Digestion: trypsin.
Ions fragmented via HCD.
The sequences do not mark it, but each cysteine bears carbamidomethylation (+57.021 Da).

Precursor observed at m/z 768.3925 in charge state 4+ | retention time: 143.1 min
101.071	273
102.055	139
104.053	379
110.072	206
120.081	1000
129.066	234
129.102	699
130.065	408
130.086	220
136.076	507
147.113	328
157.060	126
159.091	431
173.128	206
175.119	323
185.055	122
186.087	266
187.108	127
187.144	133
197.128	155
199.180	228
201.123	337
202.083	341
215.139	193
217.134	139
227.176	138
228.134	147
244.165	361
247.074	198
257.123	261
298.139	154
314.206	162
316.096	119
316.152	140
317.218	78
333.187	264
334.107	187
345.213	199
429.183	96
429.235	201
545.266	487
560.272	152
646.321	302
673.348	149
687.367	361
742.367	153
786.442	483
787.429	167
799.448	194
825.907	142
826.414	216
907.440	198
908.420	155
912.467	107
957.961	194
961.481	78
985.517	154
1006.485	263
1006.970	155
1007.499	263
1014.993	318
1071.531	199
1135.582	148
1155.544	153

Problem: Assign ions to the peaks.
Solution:
- y1, 147.113
- y3, 317.218
- y9, 1007.499
- y14²⁺, 825.907
- y15²⁺, 907.440
- y16²⁺, 957.961
- y17²⁺, 1014.993
- y18²⁺, 1071.531
- y19²⁺, 1135.582
- b2, 247.074
- b3, 334.107
- b5, 560.272
- b6, 673.348
- y1-H2O, 129.102
- y1-NH3, 130.086
- y2-NH3, 187.108
- y17-NH3²⁺, 1006.485
- y20-NH3²⁺, 1155.544
- b3-H2O, 316.096
- b4-H2O, 429.183
- b9-NH3, 912.467
- int(AGQ), 257.123
- int(SLL), 314.206
- int(DSLL), 429.235
- imm Q, 101.071
- imm E, 102.055
- imm M, 104.053
- imm F, 120.081
- imm Y, 136.076
- y14²⁺ isotope, 826.414

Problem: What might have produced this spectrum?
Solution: MDSLLIAGQINTYCQNIKEFTAQNLGK
P(correct): 0.99
Also possible: none found